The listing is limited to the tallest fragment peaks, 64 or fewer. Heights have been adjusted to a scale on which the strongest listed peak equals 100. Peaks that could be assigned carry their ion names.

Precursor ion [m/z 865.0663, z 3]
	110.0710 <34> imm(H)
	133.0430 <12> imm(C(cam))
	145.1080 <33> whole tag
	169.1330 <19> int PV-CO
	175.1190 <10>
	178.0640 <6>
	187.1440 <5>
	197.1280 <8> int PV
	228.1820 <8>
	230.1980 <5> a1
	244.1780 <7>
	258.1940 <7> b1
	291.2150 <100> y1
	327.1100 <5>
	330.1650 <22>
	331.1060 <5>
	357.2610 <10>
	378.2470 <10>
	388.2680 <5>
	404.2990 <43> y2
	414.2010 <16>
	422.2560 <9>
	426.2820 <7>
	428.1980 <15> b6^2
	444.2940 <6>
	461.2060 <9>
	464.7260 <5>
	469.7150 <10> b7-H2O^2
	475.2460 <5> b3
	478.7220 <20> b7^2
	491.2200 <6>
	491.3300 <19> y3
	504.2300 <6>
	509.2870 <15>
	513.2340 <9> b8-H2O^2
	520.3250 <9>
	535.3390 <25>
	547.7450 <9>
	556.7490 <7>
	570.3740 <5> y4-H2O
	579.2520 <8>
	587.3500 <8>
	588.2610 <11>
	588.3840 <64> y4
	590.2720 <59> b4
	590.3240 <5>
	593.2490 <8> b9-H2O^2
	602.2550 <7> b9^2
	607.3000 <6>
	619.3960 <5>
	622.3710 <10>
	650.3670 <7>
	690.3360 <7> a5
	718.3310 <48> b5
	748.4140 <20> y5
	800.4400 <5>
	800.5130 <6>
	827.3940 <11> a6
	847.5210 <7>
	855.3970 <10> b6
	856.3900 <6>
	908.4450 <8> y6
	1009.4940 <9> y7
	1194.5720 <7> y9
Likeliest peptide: [iTRAQ4plex]-IGC[Carbamidomethyl]DQHTSC[Carbamidomethyl]PVGQTC[Carbamidomethyl]C[Carbamidomethyl]PSLK[iTRAQ4plex] (99%)
PTMs: an iTRAQ 4-plex tag on the N-terminus, carbamidomethylation on C3, carbamidomethylation on C9, carbamidomethylation on C15, carbamidomethylation on C16 and an iTRAQ 4-plex tag on K20
Precursor error: -1.0 ppm
Bonds covered: 15 of 19
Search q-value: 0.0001
Source protein: Progranulin (Grn, P28798)
Residues: 440-459
Specificity: one end was not made by the enzyme
Residues whose order the peaks leave open: G2-C3, S8-C9, P10-V11, G12-Q13

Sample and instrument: Species of origin: Mus musculus. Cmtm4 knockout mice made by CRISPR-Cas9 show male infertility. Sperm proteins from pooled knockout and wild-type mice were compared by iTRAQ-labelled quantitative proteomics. Sample details: material: sperm; itraq mix: Cmtm4 knockout and wild type. Digested with trypsin. Note that the instrument was Q Exactive.